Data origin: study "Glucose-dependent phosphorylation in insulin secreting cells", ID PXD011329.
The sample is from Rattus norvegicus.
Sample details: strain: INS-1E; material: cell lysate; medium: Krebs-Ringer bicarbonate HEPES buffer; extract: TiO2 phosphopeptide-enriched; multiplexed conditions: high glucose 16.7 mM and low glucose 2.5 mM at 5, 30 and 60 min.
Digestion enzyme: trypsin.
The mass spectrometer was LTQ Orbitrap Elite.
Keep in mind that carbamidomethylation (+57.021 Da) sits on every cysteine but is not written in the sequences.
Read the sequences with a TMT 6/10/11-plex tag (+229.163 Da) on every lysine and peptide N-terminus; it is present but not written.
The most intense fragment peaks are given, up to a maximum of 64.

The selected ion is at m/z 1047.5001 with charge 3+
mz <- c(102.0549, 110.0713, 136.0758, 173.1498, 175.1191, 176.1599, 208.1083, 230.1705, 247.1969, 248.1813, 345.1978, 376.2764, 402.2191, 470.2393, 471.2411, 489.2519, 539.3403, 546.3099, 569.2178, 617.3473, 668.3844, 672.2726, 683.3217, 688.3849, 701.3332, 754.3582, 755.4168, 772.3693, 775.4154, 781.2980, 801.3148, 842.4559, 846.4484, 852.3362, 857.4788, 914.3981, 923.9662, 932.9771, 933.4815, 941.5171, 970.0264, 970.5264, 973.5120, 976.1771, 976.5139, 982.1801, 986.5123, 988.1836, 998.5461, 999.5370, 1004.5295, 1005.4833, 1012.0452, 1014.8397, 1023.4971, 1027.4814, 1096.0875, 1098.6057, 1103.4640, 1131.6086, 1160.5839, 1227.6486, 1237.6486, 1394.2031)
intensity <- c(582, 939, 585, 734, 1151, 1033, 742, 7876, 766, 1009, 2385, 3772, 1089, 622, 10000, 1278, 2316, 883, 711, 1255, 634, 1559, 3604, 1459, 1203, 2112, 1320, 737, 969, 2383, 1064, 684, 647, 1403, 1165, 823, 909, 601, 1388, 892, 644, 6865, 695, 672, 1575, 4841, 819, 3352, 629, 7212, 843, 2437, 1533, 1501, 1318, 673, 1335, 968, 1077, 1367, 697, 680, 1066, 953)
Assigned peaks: 376.2764 is y1 | 539.3403 is y2 | 668.3844 is y3 | 755.4168 is y4 | 999.5370 is y6 | 1098.6057 is y7 | 1227.6486 is y8 | 857.4788 is y10^2 | 970.5264 is y12^2 | 345.1978 is b1 | 402.2191 is b2 | 569.2178 is b3 | 781.2980 is b5 | 852.3362 is b6 | 1012.0452 is y13-H3PO4^2 | 1096.0875 is y15-H3PO4^2 | 1131.6086 is y16-H3PO4^2 | 1237.6486 is y18-H3PO4^2 | 471.2411 is b3-H3PO4 | 683.3217 is b5-H3PO4 | 754.3582 is b6-H3PO4 | 1103.4640 is b9-H3PO4 | 1014.8397 is precursor-H3PO4^3 | 941.5171 is internal-PEKEEV | 102.0549 is imm(E) | 136.0758 is imm(Y) | 230.1705 is intact tag
Candidates:
1) DGS(ph)PDAPAT(ph)PEKEEVPFSEYK [confident, 99%]
Matched intensity: 61% | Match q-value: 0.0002 | Observed mass: 3139.478 Da | Stretches of unproven order: P4-D5, P7-T9, P10-E11, K12-E13, P16-F17